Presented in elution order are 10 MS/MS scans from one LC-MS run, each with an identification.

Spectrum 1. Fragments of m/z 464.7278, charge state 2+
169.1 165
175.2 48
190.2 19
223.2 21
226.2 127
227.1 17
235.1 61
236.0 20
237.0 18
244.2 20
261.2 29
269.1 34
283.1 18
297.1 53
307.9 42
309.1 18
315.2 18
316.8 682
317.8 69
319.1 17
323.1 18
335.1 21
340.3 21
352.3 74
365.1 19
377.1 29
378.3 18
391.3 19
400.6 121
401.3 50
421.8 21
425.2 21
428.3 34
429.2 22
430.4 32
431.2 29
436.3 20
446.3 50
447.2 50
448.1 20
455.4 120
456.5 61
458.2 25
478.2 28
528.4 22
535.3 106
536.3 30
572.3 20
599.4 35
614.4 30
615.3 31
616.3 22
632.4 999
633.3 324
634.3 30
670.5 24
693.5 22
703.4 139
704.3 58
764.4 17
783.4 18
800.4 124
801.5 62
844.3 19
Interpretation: GAPAPGSTDR (prob. 99%)
Modifications: none
Interpreted peaks: y1 (175.2); y4 (478.2); y5 (535.3); y6 (632.4); y6^2+ (316.8); y7 (703.4); y8 (800.4); y8^2+ (400.6); b3 (226.2); b4 (297.1); y6-18 (614.4); y6-17 (615.3); a4 (269.1); prec-18^2+ (455.4); y5 isotope (536.3); y6 isotope (633.3); y7 isotope (704.3); y8 isotope (801.5)

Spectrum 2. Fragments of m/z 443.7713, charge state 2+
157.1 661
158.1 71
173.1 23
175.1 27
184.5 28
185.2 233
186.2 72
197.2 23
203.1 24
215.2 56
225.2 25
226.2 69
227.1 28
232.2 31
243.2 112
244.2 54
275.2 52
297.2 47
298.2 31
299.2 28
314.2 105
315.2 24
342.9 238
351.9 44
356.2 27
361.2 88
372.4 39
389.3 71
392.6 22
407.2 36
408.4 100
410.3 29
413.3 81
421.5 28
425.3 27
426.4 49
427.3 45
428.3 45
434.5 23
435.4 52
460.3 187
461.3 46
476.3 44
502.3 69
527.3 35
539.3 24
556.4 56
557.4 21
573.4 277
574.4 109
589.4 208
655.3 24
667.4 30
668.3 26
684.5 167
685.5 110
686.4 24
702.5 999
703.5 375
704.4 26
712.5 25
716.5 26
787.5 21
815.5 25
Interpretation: AIELANKK (prob. 90%)
Modifications: none
Interpreted peaks: y2 (275.2); y3 (389.3); y4 (460.3); y5 (573.4); y6 (702.5); y7 (815.5); y7^2+ (408.4); b2 (185.2); b3 (314.2); b4 (427.3); y5-17 (556.4); y6-18 (684.5); y6-18^2+ (342.9); a2 (157.1); a7 (712.5); y4 isotope (461.3); y5-17 isotope (557.4); y5 isotope (574.4); y6 isotope (703.5)

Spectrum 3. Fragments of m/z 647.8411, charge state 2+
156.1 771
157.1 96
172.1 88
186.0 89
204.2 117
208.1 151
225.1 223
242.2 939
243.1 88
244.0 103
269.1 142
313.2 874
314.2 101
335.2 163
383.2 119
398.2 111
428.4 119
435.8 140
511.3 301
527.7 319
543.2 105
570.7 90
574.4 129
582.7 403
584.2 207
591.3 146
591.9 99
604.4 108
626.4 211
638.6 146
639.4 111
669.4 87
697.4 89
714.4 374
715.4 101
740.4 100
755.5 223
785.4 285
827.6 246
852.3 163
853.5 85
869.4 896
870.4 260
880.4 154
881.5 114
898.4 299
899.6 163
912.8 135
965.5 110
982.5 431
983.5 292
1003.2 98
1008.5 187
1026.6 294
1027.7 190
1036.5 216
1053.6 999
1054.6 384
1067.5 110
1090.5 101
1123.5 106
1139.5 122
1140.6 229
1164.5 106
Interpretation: LQAINEDKNIH (prob. 99%)
Modifications: none
Interpreted peaks: y1 (156.1); y2 (269.1); y3 (383.2); y4 (511.3); y5 (626.4); y6 (755.5); y7 (869.4); y8 (982.5); y9 (1053.6); y9^2+ (527.7); b2 (242.2); b3 (313.2); b6 (669.4); b9 (1026.6); b10 (1139.5); y8-17 (965.5); y9-17 (1036.5); b2-17 (225.1); b9-18 (1008.5); y7 isotope (870.4); y8 isotope (983.5); b9 isotope (1027.7); y9 isotope (1054.6)

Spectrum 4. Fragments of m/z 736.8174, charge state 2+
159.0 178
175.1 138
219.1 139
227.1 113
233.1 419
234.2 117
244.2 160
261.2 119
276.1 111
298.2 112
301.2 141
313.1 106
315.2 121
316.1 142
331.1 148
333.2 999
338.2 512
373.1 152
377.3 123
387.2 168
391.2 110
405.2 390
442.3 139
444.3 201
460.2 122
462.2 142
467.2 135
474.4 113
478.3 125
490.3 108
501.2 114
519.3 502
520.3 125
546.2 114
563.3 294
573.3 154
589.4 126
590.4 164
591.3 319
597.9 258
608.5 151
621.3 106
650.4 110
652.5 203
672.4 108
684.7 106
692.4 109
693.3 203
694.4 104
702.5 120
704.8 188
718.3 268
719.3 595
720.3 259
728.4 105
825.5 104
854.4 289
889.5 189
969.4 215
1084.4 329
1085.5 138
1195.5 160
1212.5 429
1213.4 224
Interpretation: FIQDDSDNAEYR (prob. 99%)
Modifications: none
Interpreted peaks: y1 (175.1); y2 (338.2); y3 (467.2); y5 (652.5); y7 (854.4); y8 (969.4); y9 (1084.4); y10 (1212.5); b2 (261.2); y10-17 (1195.5); a2 (233.1); a5 (591.3); y9 isotope (1085.5); y10 isotope (1213.4)

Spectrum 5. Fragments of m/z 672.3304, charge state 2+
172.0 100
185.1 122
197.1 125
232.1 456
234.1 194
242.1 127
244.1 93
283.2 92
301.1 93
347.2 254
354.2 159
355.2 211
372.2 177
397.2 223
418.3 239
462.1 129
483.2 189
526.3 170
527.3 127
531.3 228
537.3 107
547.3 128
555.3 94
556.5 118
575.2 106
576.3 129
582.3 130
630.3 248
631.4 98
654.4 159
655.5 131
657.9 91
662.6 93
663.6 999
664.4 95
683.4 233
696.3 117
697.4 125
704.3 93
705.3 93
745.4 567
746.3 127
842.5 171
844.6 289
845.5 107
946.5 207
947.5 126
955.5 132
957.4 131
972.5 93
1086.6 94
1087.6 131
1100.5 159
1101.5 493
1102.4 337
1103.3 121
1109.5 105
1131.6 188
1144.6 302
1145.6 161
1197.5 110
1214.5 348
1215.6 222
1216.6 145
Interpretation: QAGDQVDVIAN(deam)GR (prob. 99%)
Modifications: deamidation on N11
Interpreted peaks: y2 (232.1); y3 (347.2); y4 (418.3); y5 (531.3); y6 (630.3); y7 (745.4); y8 (844.6); y9 (972.5); y10 (1087.6); y11 (1144.6); b4 (372.2); y9-17 (955.5); b4-18 (354.2); b4-17 (355.2); b5-17 (483.2); b6-17 (582.3); b7-18 (696.3); b7-17 (697.4); prec-18^2+ (663.6); y6 isotope (631.4); y7 isotope (746.3); y8 isotope (845.5); y11 isotope (1145.6)

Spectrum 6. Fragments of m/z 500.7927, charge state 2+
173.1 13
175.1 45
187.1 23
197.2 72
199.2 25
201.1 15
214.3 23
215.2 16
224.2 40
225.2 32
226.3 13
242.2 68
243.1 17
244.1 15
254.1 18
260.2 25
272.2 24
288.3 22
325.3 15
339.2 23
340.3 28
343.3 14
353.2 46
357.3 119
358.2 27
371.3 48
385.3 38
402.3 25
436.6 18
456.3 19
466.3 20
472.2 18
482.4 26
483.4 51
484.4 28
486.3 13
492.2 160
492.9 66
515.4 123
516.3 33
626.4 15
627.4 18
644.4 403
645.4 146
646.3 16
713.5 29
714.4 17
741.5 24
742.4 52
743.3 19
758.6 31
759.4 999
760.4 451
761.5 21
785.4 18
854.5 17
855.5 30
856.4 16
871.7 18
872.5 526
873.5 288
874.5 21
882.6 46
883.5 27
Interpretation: KLN(deam)EINLR (prob. 99%)
Modifications: deamidation on N3
Interpreted peaks: y1 (175.1); y2 (288.3); y3 (402.3); y4 (515.4); y5 (644.4); y6 (759.4); y7 (872.5); b2 (242.2); b3 (357.3); b4 (486.3); b6 (713.5); y3-17 (385.3); y6-18 (741.5); y6-17 (742.4); y7-17 (855.5); b2-18 (224.2); b3-18 (339.2); b3-17 (340.3); a2 (214.3); prec-18^2+ (492.2); b3 isotope (358.2); y4 isotope (516.3); y5 isotope (645.4); b6 isotope (714.4); y6-17 isotope (743.3); y6 isotope (760.4); y7-17 isotope (856.4); y7 isotope (873.5)

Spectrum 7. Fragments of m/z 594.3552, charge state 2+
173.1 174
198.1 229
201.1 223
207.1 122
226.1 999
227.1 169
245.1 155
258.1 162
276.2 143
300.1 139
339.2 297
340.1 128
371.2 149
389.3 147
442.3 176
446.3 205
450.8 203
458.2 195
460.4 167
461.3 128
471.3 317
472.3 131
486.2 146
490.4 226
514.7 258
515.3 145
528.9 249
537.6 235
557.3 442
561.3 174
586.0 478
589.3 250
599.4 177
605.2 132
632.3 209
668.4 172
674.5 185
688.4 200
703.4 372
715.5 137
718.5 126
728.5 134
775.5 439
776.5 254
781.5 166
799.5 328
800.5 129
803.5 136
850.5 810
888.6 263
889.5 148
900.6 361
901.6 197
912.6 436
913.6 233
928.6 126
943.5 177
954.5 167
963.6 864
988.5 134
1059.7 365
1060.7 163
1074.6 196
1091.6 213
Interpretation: KFLAEKPELL (prob. 99%)
Modifications: none
Interpreted peaks: y2 (245.1); y4 (471.3); y5 (599.4); y6 (728.5); y7 (799.5); y8 (912.6); y9 (1059.7); b2 (276.2); b3 (389.3); b4 (460.4); b5 (589.3); b8 (943.5); y7-18 (781.5); b3-18 (371.2); b4-18 (442.3); y4 isotope (472.3); y7 isotope (800.5); y8 isotope (913.6); y9 isotope (1060.7)

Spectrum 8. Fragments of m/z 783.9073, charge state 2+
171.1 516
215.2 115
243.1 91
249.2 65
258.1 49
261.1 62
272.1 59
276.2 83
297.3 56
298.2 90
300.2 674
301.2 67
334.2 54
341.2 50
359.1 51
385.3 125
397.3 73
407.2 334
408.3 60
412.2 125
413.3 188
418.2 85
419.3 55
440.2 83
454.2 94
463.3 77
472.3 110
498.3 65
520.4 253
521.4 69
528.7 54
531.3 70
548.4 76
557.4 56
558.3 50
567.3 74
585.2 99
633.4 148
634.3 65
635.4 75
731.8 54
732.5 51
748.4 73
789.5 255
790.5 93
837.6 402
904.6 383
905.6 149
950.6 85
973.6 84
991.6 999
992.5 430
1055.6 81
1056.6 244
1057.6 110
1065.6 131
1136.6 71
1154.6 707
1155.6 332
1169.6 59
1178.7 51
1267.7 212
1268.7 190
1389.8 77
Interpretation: GLELYSN(deam)GVLIMEK (prob. 99%)
Modifications: deamidation on N7
Interpreted peaks: y2 (276.2); y3 (407.2); y4 (520.4); y5 (633.4); y6 (732.5); y7 (789.5); y8 (904.6); y9 (991.6); y10 (1154.6); y11 (1267.7); b2 (171.1); b3 (300.2); b4 (413.3); y2-18 (258.1); y9-18 (973.6); y10-18 (1136.6); a3 (272.1); a4 (385.3); a5 (548.4); a6 (635.4); y3 isotope (408.3); y4 isotope (521.4); y5 isotope (634.3); y7 isotope (790.5); y8 isotope (905.6); y9 isotope (992.5); y10 isotope (1155.6); y11 isotope (1268.7)

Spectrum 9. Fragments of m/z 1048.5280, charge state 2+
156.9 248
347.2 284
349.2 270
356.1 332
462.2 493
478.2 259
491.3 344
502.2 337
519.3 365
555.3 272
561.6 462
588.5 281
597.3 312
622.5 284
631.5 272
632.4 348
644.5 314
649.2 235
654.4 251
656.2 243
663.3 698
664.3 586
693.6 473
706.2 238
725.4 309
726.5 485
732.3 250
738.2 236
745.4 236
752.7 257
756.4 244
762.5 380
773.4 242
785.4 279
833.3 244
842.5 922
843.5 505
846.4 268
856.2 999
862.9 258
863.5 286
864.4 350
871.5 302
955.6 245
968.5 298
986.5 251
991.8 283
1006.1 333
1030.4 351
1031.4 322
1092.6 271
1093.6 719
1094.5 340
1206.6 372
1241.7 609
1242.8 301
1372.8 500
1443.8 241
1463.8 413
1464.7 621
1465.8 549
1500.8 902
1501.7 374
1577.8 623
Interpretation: AINGYIEEITQTVGQMAEK selected as M+1 (prob. 98%)
Modifications: none
Interpreted peaks: y3 (347.2); y4 (478.2); y6 (663.3); y7 (762.5); y8 (863.5); y10 (1092.6); y13 (1463.8); y13^2+ (732.3); b5 (519.3); b6 (632.4); y7-17 (745.4); y8-17 (846.4); b5-17 (502.2); b9-17 (986.5); a5 (491.3)

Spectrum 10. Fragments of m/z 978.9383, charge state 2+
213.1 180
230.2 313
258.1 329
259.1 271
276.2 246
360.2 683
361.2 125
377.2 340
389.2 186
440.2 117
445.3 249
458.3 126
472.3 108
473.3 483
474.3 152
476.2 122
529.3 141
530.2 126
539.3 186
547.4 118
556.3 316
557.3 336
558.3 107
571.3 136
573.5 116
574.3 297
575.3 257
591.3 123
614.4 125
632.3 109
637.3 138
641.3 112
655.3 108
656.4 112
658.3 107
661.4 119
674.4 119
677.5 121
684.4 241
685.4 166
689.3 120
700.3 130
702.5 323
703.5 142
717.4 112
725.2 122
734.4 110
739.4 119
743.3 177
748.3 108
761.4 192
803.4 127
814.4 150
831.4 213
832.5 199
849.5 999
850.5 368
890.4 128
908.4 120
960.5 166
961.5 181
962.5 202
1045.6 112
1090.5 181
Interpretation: SAN(deam)DSVGEFSIPDFLTQE (prob. 90%)
Modifications: deamidation on N3
Interpreted peaks: y2 (276.2); y3 (377.2); y5 (637.3); y7 (849.5); y8 (962.5); b4 (389.2); b5 (476.2); b6 (575.3); b7 (632.3); b8 (761.4); b9 (908.4); y2-18 (258.1); y3-17 (360.2); y4-18 (472.3); y6-18 (734.4); y7-18 (831.4); b5-18 (458.3); b6-18 (557.3); b7-18 (614.4); b8-18 (743.3); b9-18 (890.4); b11-18 (1090.5); y7 isotope (850.5)

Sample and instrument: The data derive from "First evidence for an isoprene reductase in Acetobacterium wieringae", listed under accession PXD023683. Sample details: organism: enrichment culture (Acetobacterium wieringae and Comamonas sp.); material: cells; medium: H2/bicarbonate minimal medium; treatment: no isoprene; time: 10 days. Digestion protease: trypsin. Recorded with HCD fragmentation (instrument: Orbitrap Fusion Lumos). Low-resolution MS/MS; allow 0.5 m/z on fragment masses.